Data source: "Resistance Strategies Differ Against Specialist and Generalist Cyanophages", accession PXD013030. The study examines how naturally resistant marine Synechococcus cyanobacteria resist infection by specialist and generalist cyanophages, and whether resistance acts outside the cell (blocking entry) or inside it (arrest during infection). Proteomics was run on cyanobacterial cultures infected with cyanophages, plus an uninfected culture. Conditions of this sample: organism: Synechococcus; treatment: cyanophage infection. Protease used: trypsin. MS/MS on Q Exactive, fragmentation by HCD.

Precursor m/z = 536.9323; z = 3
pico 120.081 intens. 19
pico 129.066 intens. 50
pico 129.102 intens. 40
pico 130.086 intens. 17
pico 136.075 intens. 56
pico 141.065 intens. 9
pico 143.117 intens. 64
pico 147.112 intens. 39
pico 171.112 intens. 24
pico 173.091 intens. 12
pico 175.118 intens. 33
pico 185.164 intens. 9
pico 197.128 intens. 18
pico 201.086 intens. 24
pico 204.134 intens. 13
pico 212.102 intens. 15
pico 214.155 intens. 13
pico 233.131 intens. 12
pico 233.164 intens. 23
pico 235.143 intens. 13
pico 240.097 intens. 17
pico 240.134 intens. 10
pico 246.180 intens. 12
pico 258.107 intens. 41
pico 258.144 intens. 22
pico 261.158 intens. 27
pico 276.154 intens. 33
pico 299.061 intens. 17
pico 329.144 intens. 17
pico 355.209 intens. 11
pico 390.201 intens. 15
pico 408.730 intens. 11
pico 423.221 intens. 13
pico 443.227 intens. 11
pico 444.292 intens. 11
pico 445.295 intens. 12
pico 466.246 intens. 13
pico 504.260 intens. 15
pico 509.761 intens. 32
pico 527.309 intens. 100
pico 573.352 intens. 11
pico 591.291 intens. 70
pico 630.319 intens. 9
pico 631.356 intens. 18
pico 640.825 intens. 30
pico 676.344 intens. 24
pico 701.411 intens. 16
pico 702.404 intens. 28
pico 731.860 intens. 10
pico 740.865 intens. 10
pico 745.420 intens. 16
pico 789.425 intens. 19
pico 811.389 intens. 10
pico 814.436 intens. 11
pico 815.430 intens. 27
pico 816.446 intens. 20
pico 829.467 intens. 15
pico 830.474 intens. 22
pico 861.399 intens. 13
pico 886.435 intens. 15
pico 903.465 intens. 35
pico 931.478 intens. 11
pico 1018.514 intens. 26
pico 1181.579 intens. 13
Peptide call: GAEAVYSDAGK[Carbamidomethyl]QEVK
Estimated probability: 0.60
Could also be: GAEAVYSDAGKQE[Carbamidomethyl]VK 0.15; anything else 0.25
Same sequence; the site is what is uncertain.
Observed mass: 1607.775 Da
Ions assigned (best match): b2 at 129.066, y1-18 at 129.102, y1-17 at 130.086, imm Y at 136.075, y1 at 147.112, b3-18 at 240.097, y2 at 246.180, b3 at 258.107, b4 at 329.144, y7^2 at 408.730, internal-K[Carbamidomethyl]QE at 443.227, y8^2 at 466.246, y9^2 at 509.761, y10^2 at 591.291, y11^2 at 640.825, y12^2 at 676.344, y13-18^2 at 731.860, y13^2 at 740.865, y6 at 745.420, y8 at 931.478, y9 at 1018.514, y10 at 1181.579